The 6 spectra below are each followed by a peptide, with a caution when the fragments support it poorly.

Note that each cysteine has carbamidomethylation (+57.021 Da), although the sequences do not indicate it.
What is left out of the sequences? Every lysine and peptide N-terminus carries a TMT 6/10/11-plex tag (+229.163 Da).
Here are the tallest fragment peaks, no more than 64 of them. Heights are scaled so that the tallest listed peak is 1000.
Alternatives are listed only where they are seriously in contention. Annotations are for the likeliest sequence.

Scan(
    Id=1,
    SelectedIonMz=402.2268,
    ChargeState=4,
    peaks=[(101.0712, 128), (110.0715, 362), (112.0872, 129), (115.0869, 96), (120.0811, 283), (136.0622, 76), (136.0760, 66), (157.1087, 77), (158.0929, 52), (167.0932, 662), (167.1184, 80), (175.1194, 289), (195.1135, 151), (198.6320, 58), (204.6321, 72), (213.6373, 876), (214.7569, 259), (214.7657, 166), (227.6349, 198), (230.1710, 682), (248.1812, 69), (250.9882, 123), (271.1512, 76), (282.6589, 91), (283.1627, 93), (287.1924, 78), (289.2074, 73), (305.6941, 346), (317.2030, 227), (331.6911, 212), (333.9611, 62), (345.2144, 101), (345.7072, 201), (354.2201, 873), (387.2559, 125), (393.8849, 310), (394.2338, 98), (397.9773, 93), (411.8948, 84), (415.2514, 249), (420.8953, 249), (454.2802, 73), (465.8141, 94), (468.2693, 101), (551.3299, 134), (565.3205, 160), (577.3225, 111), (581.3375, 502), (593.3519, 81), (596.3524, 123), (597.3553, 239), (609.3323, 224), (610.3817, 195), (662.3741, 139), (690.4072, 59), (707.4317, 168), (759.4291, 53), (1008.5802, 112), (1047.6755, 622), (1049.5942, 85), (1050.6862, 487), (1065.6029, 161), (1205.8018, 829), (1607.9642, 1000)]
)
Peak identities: 175.1194 [y1+ +R], 1008.5802 [y6+], 1065.6029 [y7+ +G], 317.2030 [b1+ +S], 227.6349 [b2++ +H], 271.1512 [b3++ +S], 157.1087 [y1-H2O+], 158.0929 [y1-NH3+], 289.2074 [a1+], 101.0712 [Imm-Q], 110.0715 [Imm-H], 112.0872 [Imm-R-NH3], 120.0811 [Imm-F], 230.1710 [whole tag]
Candidate: SHSGFQKNSR 75%

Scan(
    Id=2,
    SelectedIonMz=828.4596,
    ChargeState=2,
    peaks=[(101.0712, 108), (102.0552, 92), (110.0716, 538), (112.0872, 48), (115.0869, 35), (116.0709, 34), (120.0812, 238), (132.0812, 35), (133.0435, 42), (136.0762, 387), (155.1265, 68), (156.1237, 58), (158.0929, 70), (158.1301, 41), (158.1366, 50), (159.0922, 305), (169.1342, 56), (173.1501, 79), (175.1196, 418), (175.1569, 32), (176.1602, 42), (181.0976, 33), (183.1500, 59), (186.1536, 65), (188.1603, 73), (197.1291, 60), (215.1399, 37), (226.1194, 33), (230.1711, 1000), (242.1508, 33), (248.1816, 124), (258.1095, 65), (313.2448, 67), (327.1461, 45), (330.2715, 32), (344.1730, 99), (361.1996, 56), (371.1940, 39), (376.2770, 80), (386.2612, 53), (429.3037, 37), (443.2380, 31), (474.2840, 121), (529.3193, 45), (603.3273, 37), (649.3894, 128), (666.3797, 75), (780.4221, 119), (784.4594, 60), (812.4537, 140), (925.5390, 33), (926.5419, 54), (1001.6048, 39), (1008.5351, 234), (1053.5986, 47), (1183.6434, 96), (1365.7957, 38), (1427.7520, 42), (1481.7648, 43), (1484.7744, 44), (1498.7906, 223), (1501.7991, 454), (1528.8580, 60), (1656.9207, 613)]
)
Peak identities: none
Candidate: no peptide assigned

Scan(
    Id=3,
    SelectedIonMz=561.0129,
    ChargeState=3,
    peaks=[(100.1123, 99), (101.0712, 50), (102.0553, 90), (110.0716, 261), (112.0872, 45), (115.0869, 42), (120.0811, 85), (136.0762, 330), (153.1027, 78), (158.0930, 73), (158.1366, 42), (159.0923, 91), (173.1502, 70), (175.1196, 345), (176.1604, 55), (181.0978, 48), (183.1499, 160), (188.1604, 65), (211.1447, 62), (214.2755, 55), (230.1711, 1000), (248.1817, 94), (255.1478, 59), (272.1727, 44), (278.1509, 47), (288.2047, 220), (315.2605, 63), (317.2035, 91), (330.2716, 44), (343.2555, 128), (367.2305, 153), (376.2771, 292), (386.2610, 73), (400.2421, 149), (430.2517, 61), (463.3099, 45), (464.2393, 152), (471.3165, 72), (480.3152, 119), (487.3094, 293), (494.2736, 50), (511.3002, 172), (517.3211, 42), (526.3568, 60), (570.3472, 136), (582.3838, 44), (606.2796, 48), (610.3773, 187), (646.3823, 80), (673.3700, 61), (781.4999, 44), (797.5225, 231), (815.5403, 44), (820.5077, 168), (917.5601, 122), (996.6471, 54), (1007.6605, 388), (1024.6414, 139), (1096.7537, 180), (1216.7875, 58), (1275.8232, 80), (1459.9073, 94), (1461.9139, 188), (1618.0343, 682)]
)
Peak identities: none
Candidate: unassigned

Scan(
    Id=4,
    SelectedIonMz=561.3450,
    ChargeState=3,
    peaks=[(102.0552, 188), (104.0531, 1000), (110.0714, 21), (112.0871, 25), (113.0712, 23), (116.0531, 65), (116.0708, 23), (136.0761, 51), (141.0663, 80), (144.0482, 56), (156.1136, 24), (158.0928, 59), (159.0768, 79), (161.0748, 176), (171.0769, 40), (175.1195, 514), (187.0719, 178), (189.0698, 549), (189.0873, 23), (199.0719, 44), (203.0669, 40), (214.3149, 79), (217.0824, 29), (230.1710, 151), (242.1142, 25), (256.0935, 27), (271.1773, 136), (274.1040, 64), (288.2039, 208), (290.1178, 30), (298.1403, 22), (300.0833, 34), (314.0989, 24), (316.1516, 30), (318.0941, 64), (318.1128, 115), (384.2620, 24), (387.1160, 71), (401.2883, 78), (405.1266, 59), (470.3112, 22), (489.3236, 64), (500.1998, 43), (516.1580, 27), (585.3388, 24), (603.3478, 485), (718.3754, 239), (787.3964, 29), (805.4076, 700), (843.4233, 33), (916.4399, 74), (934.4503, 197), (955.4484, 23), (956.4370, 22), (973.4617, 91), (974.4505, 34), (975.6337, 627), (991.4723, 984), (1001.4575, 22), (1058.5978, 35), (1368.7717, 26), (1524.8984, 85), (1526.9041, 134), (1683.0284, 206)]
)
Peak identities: 230.1710 [whole tag]
Candidate: NGVKFTNSK 50% / SFKDRSTLIR picked at isotope +1 20%
Different peptides fit this precursor.

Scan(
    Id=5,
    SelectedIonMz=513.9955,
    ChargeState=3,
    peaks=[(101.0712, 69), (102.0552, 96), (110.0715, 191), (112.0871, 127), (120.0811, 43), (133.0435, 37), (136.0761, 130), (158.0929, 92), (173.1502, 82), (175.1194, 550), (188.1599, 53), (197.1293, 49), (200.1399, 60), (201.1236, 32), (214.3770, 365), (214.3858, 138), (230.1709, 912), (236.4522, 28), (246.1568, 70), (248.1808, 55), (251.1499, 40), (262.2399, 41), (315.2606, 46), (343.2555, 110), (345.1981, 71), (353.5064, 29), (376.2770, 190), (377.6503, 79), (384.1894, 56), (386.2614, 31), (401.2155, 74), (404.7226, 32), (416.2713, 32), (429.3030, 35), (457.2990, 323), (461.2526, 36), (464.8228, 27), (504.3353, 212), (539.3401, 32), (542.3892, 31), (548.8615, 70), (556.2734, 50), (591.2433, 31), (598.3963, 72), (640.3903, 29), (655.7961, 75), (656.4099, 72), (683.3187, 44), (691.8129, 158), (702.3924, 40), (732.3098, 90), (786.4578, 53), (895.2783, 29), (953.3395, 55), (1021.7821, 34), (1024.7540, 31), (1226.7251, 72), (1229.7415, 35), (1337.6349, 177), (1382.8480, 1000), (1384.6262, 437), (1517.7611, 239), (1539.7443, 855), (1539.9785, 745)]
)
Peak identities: 376.2770 [y1+ +K], 539.3401 [y2+ +Y], 640.3903 [y3+ +T], 548.8615 [y5++ +VK], 598.3963 [y6++ +V], 345.1981 [b1+ +D], 416.2713 [a2+], 1539.9785 [precursor+], 136.0761 [Imm-Y], 230.1709 [whole tag]
Candidate: DVVKTYK 75%

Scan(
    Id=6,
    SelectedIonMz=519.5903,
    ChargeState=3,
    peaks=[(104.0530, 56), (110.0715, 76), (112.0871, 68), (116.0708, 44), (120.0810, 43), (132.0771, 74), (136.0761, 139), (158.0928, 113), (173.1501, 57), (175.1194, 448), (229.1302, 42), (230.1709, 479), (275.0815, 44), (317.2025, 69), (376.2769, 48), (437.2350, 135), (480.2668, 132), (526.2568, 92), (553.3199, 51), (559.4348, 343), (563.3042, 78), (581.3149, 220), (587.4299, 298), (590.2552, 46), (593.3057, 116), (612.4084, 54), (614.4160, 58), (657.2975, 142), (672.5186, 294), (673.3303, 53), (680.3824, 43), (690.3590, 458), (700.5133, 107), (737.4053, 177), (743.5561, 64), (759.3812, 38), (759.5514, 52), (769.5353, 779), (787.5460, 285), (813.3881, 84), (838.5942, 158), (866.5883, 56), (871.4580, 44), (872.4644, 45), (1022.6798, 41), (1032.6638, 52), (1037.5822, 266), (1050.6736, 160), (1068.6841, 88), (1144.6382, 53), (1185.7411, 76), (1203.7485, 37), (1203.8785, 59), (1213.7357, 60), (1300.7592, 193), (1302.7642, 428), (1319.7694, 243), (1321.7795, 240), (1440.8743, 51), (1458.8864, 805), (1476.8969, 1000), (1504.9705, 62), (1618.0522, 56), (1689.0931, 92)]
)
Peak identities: 175.1194 [y1+ +R], 590.2552 [y4+ +M(ox)MH], 317.2025 [b1+ +S], 480.2668 [b2+ +Y], 581.3149 [b3+ +T], 680.3824 [b4+ +V], 737.4053 [b5+ +G], 158.0928 [y1-NH3+], 526.2568 [y4-CH4SO+], 657.2975 [y5-CH4SO+], 813.3881 [y7-CH4SO+], 563.3042 [b3-H2O+], 553.3199 [a3+], 104.0530 [Imm-M], 110.0715 [Imm-H], 112.0871 [Imm-R-NH3], 136.0761 [Imm-Y], 230.1709 [whole tag]
Candidate: SYTVGVMM(ox)MHR 60% / SYTVGVMMM(ox)HR 40%
The site of the modification is ambiguous.

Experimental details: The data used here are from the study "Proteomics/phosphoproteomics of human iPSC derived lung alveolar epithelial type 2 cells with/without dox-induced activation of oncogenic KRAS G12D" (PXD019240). Source species: Homo sapiens. Protease used: trypsin. The instrument in this experiment was Q Exactive HF-X. Fragment peaks have been charge-reduced to 1+ wherever their charge could be determined.